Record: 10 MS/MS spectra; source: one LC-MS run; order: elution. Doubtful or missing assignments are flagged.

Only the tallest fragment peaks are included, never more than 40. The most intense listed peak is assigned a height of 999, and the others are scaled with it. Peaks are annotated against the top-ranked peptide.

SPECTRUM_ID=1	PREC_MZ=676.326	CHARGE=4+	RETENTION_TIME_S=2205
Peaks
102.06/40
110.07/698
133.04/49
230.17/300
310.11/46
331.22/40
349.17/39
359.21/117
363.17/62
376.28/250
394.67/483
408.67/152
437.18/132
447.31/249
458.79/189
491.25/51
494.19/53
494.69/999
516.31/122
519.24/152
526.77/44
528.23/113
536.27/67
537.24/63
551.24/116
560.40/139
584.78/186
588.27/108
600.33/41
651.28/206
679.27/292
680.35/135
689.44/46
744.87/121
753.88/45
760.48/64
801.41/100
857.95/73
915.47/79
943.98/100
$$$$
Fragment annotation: 376.28 y1; 447.31 y2; 560.40 y3; 689.44 y4; 760.48 y5; 458.79 y6^2; 516.31 y7^2; 600.33 y9^2; 680.35 y10^2; 744.87 y11^2; 801.41 y12^2; 857.95 y13^2; 915.47 y14^2; 943.98 y15^2; 359.21 b1; 519.24 b2; 679.27 b3; 408.67 b4^2; 437.18 b5^2; 494.69 b6^2; 551.24 b7^2; 331.22 a1; 491.25 a2; 651.28 a3; 310.11 internal HGD; 102.06 Imm-E; 110.07 Imm-H; 133.04 Imm-C(cam); 230.17 cleaved tag
Best hit: [TMT6plex]-EC[Carbamidomethyl]C[Carbamidomethyl]HGDLLEC[Carbamidomethyl]AD[Dehydrated]DRAELAK[TMT6plex]
Est. probability: 0.80
Alternative assignments: [TMT6plex]-EC[Carbamidomethyl]C[Carbamidomethyl]HGDLLEC[Carbamidomethyl]ADD[Dehydrated]RAELAK[TMT6plex], 0.05
The peaks do not settle the modification site.
Organism: Mus musculus
Observed mass: 2701.275 Da

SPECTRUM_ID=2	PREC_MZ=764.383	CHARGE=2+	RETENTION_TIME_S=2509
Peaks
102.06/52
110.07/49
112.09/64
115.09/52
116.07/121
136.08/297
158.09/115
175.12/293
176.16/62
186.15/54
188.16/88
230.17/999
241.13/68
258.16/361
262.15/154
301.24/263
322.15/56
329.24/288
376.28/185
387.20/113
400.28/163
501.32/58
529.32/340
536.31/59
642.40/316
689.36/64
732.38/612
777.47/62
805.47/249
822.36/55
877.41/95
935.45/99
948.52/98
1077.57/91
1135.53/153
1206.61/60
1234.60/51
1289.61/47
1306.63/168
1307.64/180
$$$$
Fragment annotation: 175.12 y1; 322.15 y2; 329.24 b1; 400.28 b2; 529.32 b3; 642.40 b4; 805.47 b5; 948.52 b6; 1077.57 b7; 1206.61 b8; 158.09 y1-NH3; 258.16 y2-CH4SO; 387.20 y3-CH4SO; 822.36 y6-CH4SO; 935.45 y7-CH4SO; 1135.53 y9-CH4SO; 301.24 a1; 501.32 a3; 777.47 a5; 732.38 prec-CH4SO^2; 102.06 Imm-E; 112.09 Imm-R-NH3; 136.08 Imm-Y; 230.17 cleaved tag
Best hit: [TMT6plex]-VAELYE[Methyl]EEM[Oxidation]R
Est. probability: 0.85
Alternative assignments: none in contention
Matched intensity: 78%
Cleavages seen: 9 of 9
Organism: Mus musculus
Observed mass: 1526.751 Da

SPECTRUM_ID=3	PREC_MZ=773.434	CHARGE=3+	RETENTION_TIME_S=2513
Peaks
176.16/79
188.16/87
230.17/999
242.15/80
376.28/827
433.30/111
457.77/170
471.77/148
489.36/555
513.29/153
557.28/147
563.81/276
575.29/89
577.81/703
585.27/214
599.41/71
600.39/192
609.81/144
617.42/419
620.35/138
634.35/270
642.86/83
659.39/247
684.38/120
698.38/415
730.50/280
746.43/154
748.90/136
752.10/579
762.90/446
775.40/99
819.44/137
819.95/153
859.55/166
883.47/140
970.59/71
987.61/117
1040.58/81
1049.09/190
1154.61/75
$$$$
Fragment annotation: 376.28 y1; 489.36 y2; 617.42 y3; 730.50 y4; 859.55 y5; 987.61 y6; 585.27 b3; 471.77 b4^2; 609.81 b6^2; 599.41 y3-H2O; 600.39 y3-NH3; 970.59 y6-NH3; 1154.61 b6-CH4SO; 557.28 a3; 752.10 prec-CH4SO^3; 230.17 cleaved tag
Best hit: [TMT6plex]-D[Dehydrated]EEK[TMT6plex]M[Oxidation]ELQEIQLK[TMT6plex]
Est. probability: 0.40
Alternative assignments: [TMT6plex]-D[Dehydrated]EEK[TMT6plex]M[Oxidation]EIQEIQLK[TMT6plex], 0.40; [TMT6plex]-DE[Dehydrated]EK[TMT6plex]M[Oxidation]ELQEIQLK[TMT6plex], 0.05; [TMT6plex]-DEE[Dehydrated]K[TMT6plex]M[Oxidation]ELQEIQLK[TMT6plex], 0.05
Observed mass: 2317.280 Da

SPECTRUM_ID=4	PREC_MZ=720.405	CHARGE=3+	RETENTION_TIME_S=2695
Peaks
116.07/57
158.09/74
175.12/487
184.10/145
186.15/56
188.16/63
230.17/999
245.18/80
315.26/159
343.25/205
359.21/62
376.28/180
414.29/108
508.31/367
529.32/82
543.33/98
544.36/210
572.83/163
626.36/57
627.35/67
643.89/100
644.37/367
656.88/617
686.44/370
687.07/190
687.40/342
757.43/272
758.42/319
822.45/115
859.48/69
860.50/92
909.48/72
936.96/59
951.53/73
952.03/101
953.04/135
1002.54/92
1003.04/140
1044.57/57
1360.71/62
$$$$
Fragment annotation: 175.12 y1; 644.37 y4; 343.25 b1; 414.29 b2; 543.33 b3; 508.31 b5^2; 572.83 b6^2; 758.42 b9^2; 822.45 b10^2; 158.09 y1-NH3; 626.36 y4-H2O; 627.35 y4-NH3; 315.26 a1; 230.17 cleaved tag
Best hit: [TMT6plex]-IAEK[TMT6plex]DEEIEQLK[Succinyl]R
Est. probability: 0.90
Alternative assignments: none in contention
Matched intensity: 49%
Cleavages seen: 8 of 12
Organism: Mus musculus
Observed mass: 2158.193 Da

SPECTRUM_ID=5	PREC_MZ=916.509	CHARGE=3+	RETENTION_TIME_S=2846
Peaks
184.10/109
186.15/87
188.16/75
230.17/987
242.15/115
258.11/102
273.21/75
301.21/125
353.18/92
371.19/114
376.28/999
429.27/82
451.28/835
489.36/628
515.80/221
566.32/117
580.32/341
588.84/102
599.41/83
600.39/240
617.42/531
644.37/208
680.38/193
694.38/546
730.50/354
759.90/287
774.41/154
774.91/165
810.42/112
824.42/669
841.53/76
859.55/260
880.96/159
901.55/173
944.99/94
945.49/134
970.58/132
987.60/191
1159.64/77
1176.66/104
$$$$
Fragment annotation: 376.28 y1; 489.36 y2; 617.42 y3; 730.50 y4; 859.55 y5; 987.60 y6; 301.21 b1; 429.27 b2; 901.55 b4; 451.28 b4^2; 515.80 b5^2; 1159.64 b6; 580.32 b6^2; 694.38 b7^2; 759.90 b8^2; 824.42 b9^2; 880.96 b10^2; 944.99 b11^2; 599.41 y3-H2O; 600.39 y3-NH3; 841.53 y5-H2O; 970.58 y6-NH3; 273.21 a1; 242.15 internal IQ; 258.11 internal QE; 353.18 internal EIQ-H2O; 371.19 internal EIQ; 230.17 cleaved tag; 945.49 b11^2 isotope
Best hit: [TMT6plex]-AQK[TMT6plex]DEEK[Succinyl]MEIQEIQLK[TMT6plex]
Est. probability: 0.90
Alternative assignments: none in contention
Matched intensity: 86%
Cleavages seen: 14 of 15
Organism: Mus musculus
Observed mass: 2746.505 Da

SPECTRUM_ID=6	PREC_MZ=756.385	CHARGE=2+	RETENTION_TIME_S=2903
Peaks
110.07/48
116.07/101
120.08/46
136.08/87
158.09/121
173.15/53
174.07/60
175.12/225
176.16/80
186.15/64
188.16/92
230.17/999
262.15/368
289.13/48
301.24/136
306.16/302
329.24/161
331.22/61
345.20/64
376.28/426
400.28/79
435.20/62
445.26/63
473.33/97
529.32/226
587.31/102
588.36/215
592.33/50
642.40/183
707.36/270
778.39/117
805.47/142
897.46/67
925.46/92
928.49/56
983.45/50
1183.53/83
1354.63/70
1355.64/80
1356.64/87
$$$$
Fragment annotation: 175.12 y1; 306.16 y2; 435.20 y3; 983.45 y7; 1183.53 y9; 329.24 b1; 400.28 b2; 529.32 b3; 642.40 b4; 805.47 b5; 158.09 y1-NH3; 289.13 y2-NH3; 301.24 a1; 136.08 Imm-Y; 230.17 cleaved tag
Best hit: [TMT6plex]-VAELYE[Methyl]EEMR
Est. probability: 0.45
Alternative assignments: [TMT6plex]-VAELYEE[Methyl]EMR, 0.45
The peaks do not settle the modification site.
Organism: Mus musculus
Observed mass: 1510.755 Da

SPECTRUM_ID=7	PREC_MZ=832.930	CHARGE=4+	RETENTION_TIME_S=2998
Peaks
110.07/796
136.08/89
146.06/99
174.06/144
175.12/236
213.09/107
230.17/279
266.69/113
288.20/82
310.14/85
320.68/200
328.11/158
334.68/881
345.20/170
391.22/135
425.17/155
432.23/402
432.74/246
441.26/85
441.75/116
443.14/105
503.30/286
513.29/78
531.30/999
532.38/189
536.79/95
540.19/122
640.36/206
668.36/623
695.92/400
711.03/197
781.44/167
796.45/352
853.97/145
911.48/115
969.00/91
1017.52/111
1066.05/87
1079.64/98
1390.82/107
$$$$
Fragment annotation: 175.12 y1; 532.38 y2; 266.69 y2^2; 1079.64 y7; 1390.82 y10; 695.92 y10^2; 796.45 y13^2; 853.97 y14^2; 911.48 y15^2; 969.00 y16^2; 1017.52 y17^2; 1066.05 y18^2; 711.03 y18^3; 345.20 b1; 432.23 b2; 531.30 b3; 668.36 b4; 334.68 b4^2; 781.44 b5; 391.22 b5^2; 441.75 b6^2; 513.29 b3-H2O; 432.74 b6-H2O^2; 503.30 a3; 640.36 a4; 213.09 internal PD; 310.14 internal PPD; 328.11 internal PDD; 425.17 internal PPDD; 443.14 internal PDDD; 540.19 internal PPDDD; 110.07 Imm-H; 136.08 Imm-Y; 230.17 cleaved tag
Best hit: [TMT6plex]-DSVHLTWEPPDDDGGSPLTGYVVEK[TMT6plex]R as its M+1 isotope
Est. probability: 0.99
Alternative assignments: none in contention
Matched intensity: 92%
Cleavages seen: 16 of 25
Organism: Mus musculus
Observed mass: 3327.691 Da (M+1 peak)

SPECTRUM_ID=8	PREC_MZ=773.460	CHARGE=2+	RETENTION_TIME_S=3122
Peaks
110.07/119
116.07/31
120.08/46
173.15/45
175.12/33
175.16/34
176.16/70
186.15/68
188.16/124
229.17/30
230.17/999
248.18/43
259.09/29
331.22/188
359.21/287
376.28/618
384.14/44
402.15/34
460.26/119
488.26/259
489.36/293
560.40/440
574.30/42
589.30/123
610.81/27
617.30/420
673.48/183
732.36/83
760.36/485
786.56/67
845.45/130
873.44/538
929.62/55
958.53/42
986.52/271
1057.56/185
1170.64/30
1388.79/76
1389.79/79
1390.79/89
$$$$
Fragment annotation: 376.28 y1; 489.36 y2; 560.40 y3; 673.48 y4; 786.56 y5; 929.62 y6; 359.21 b1; 488.26 b2; 617.30 b3; 760.36 b4; 873.44 b5; 986.52 b6; 1057.56 b7; 1170.64 b8; 331.22 a1; 460.26 a2; 589.30 a3; 732.36 a4; 845.45 a5; 958.53 a6; 259.09 internal EE; 384.14 internal EEE[Methyl]-H2O; 402.15 internal EEE[Methyl]; 230.17 cleaved tag
Best hit: [TMT6plex]-EEEE[Methyl]LIALK[TMT6plex]
Est. probability: 0.90
Alternative assignments: none in contention
Matched intensity: 86%
Cleavages seen: 8 of 8
Observed mass: 1544.905 Da

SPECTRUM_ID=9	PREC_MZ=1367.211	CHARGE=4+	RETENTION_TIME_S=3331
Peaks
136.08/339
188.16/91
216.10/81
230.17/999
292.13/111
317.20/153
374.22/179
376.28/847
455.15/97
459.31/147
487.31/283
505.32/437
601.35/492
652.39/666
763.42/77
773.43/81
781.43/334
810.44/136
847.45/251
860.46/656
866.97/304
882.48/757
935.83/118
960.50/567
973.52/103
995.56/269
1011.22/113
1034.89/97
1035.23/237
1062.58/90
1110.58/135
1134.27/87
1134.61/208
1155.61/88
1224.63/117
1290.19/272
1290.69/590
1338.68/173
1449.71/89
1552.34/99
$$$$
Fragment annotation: 376.28 y1; 505.32 y2; 652.39 y3; 781.43 y4; 882.48 y5; 995.56 y6; 1110.58 y7; 1224.63 y8; 1338.68 y9; 317.20 b1; 374.22 b2; 487.31 b3; 601.35 b4; 960.50 b7; 866.97 b12^2; 1290.19 b17^2; 860.46 b17^3; 935.83 b19^3; 973.52 b20^3; 1011.22 b21^3; 1034.89 b22^3; 1155.61 b25^3; 763.42 y4-H2O; 1449.71 y10-NH3; 459.31 a3; 216.10 internal SQ; 292.13 internal YQ; 847.45 internal PYK[TMT6plex]ND; 136.08 Imm-Y; 230.17 cleaved tag; 1035.23 b22^3 isotope; 1290.69 b17^2 isotope
Best hit: [TMT6plex]-SGINPFDSQEAK[TMT6plex]PYK[TMT6plex]NDPEILAM[Oxidation]TNLVSAYQNNDITEFEK[TMT6plex] as its M+2 isotope
Est. probability: 0.75
Alternative assignments: [TMT6plex]-SGINPFDSQEAK[TMT6plex]PYK[TMT6plex]NDP[Oxidation]EILAMTNLVSAYQNNDITEFEK[TMT6plex] as its M+2 isotope, 0.10; [TMT6plex]-SGINPFDSQEAK[TMT6plex]PYK[TMT6plex]N[Deamidated]DPEILAM[Oxidation]TNLVSAYQNNDITEFEK[TMT6plex] as its M+1 isotope, 0.10
Organism: Mus musculus
Observed mass: 5464.815 Da (M+2 peak)

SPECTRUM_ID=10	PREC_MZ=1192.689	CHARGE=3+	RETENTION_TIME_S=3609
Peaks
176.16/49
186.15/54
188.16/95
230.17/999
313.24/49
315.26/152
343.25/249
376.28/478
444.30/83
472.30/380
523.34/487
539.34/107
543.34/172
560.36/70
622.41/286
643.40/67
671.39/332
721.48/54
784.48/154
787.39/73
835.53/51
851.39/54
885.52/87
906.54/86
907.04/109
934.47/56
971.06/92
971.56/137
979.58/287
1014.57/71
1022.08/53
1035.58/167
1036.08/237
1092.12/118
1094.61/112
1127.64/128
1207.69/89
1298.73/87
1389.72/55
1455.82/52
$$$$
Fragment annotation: 376.28 y1; 523.34 y2; 622.41 y3; 721.48 y4; 835.53 y5; 979.58 y7; 1094.61 y8; 1207.69 y9; 343.25 b1; 472.30 b2; 543.34 b3; 671.39 b4; 784.48 b5; 885.52 b6; 1014.57 b7; 906.54 b12^2; 971.06 b13^2; 1035.58 b14^2; 1092.12 b15^2; 1127.64 b16^2; 315.26 a1; 444.30 a2; 643.40 a4; 230.17 cleaved tag; 907.04 b12^2 isotope; 971.56 b13^2 isotope; 1036.08 b14^2 isotope
Best hit: [TMT6plex]-LEAQLTENNIVK[TMT6plex]EELALLDGSNVVFK[TMT6plex] as its M+2 isotope
Est. probability: 0.99
Alternative assignments: none in contention
Matched intensity: 87%
Cleavages seen: 20 of 25
Organism: Mus musculus
Observed mass: 3575.045 Da (M+2 peak)

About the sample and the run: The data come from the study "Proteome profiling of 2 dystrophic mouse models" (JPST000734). organism=Mus musculus. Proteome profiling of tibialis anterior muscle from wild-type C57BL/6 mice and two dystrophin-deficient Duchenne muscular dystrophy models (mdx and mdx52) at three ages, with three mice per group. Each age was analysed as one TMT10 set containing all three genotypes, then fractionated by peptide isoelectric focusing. Recorded for this sample: strain: C57BL/6 background; material: tibialis anterior muscle; health: mixed: healthy and Duchenne muscular dystrophy models; time: 16 weeks of age; multiplexed genotypes: wild type, mdx, mdx52 (3 mice each); fraction: IEF fraction 32. Protease used: trypsin. How were the spectra acquired? On Q Exactive, using HCD.